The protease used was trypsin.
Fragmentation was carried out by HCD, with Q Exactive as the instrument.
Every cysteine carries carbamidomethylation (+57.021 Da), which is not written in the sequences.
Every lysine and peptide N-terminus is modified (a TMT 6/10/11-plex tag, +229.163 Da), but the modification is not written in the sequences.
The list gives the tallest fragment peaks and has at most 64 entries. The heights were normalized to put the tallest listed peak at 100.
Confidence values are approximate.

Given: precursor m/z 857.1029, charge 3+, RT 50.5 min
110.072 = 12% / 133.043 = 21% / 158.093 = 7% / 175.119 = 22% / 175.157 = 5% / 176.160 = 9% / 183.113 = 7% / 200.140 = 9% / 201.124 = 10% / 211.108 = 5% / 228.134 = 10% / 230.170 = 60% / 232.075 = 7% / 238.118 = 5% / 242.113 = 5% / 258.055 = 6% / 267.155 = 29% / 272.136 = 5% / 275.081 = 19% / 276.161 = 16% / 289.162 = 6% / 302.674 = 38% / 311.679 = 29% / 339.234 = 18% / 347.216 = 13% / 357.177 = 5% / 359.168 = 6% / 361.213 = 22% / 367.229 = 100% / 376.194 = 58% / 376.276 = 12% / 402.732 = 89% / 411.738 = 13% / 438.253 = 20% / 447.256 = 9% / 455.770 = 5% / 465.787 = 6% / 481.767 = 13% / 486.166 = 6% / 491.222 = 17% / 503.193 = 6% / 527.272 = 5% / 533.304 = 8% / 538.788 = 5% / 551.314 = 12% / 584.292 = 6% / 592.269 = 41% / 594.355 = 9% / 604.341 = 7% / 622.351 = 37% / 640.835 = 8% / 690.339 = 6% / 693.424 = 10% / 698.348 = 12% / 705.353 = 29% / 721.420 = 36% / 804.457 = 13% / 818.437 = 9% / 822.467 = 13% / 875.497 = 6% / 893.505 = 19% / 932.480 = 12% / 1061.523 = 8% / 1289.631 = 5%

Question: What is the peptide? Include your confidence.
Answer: HPSAVTACNLDLENLITDSNR, confident

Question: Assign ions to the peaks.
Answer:
- 110.072: immonium H
- 133.043: immonium C(cam)
- 158.093: y1-NH3
- 175.119: y1
- 183.113: int(VT-H2O)
- 200.140: int(NL-CO)
- 201.124: int(VT)
- 228.134: int(NL)
- 230.170: intact tag
- 232.075: int(AC)
- 267.155: b3-H2O++
- 272.136: y2-NH3
- 275.081: int(CN)
- 276.161: b3++
- 289.162: y2
- 302.674: b4-H2O++
- 311.679: b4++
- 339.234: a1
- 357.177: int(LEN)
- 359.168: y3-NH3
- 361.213: b5++
- 367.229: b1
- 376.194: y3
- 402.732: b6-H2O++
- 411.738: b6++
- 438.253: b7-H2O++
- 447.256: b7++
- 491.222: y4
- 503.193: int(CNLD)
- 527.272: b8++
- 533.304: b3-H2O
- 551.314: b3
- 584.292: b9++
- 592.269: y5
- 594.355: a4
- 604.341: b4-H2O
- 622.351: b4
- 640.835: b10++
- 693.424: a5
- 698.348: b11++
- 705.353: y6
- 721.420: b5
- 804.457: b6-H2O
- 818.437: y7
- 822.467: b6
- 875.497: b7-H2O
- 893.505: b7
- 932.480: y8
- 1061.523: y9
- 1289.631: y11

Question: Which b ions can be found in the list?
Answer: b1, b3, b4, b5, b6, b7, b8, b9, b10 and b11.

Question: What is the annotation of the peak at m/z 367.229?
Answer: That's b1 at m/z 367.229, in other words the first residue (H), charge 1+.